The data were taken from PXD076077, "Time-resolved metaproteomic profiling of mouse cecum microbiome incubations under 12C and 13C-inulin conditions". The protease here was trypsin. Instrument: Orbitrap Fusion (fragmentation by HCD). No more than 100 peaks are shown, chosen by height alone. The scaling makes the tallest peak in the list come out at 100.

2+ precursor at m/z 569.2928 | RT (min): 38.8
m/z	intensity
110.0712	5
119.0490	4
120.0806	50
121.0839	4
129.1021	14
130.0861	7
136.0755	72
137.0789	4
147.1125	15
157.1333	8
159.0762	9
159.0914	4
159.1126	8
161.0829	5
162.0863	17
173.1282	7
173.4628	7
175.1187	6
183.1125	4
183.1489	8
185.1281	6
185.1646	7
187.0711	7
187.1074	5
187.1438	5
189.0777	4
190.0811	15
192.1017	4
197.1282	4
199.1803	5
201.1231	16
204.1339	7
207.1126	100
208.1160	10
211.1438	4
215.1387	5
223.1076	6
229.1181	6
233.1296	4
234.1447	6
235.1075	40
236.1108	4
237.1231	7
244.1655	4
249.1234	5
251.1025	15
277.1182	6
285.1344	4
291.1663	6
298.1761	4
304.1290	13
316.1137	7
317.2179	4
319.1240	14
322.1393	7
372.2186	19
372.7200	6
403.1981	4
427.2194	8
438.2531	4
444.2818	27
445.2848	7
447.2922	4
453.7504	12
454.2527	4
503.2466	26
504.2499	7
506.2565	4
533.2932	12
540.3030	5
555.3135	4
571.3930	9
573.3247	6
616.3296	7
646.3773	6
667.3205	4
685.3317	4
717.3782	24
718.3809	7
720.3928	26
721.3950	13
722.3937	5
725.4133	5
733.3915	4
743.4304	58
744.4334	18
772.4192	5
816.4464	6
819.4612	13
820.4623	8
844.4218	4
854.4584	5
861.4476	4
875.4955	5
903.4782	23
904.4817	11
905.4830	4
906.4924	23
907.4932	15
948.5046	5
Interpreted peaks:
mz,ion
120.0806,Imm-F
121.0839,Imm-F isotope
129.1021,y1-H2O+
130.0861,y1-NH3+
147.1125,y1+
207.1126,a2+
208.1160,a2+ isotope
234.1447,y2+
235.1075,b2+
236.1108,b2+ isotope
291.1663,y3+
304.1290,b3-H2O+
322.1393,b3+
403.1981,b4-H2O+
427.2194,int. TLPD
503.2466,y5+
504.2499,y5+ isotope
616.3296,y6+
717.3782,y7+
718.3809,y7+ isotope
816.4464,y8+
903.4782,y9+
904.4817,y9+ isotope
905.4830,y9+ 2nd isotope
Top hit: SFSVTLPDGSK (firm, 99%)
PTMs: none; Molecular formula: C50H80N12O18; Intensity explained: 36%; Cleavages seen: 8 of 10; Residues whose order the peaks leave open: S1-F2, P7-D8